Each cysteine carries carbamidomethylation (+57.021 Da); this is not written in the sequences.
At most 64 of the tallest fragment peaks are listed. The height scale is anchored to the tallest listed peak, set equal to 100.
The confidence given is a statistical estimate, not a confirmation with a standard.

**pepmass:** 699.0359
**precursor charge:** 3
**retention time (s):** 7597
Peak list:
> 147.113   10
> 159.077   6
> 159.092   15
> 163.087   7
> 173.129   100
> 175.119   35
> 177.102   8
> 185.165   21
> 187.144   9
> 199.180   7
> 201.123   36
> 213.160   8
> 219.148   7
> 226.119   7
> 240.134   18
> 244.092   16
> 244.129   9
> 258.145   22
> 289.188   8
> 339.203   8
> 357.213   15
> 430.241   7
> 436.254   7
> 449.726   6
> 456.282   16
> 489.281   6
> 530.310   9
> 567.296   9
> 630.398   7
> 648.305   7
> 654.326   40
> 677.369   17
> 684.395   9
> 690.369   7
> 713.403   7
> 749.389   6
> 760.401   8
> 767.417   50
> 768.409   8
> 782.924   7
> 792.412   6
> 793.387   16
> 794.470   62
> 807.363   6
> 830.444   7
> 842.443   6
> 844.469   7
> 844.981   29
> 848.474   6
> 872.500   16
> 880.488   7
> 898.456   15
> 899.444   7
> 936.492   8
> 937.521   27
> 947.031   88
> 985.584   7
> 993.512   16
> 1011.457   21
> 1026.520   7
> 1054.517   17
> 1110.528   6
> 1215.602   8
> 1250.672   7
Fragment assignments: 147.113 y1 +K | 289.188 y3 +AA | 436.254 y4 +F | 567.296 y5 +M | 654.326 y6 +S | 767.417 y7 +L | 880.488 y8 +I | 937.521 y9 +G | 244.129 b2 +DK | 357.213 b3 +I | 456.282 b4 +V | 684.395 b6 +LD | 1215.602 b12 | 201.123 y2-NH3 | 648.305 y13-NH3(2+) | 226.119 b2-H2O | 339.203 b3-H2O
Likeliest peptide: DKIVLDVGCGTGILSMFAAK (0.99)
Modifications: only the fixed ones
Molecular formula: C92H155N23O28S2
Precursor mass error: +0.3 ppm
Bonds covered: 12 of 19
Protein's organism: Nematostella vectensis
Measured neutral mass: 2094.086 Da

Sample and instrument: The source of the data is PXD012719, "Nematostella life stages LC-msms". The sample is from Nematostella vectensis. The proteins had been digested by trypsin. For these measurements the instrument was Q Exactive and fragmentation was done by HCD.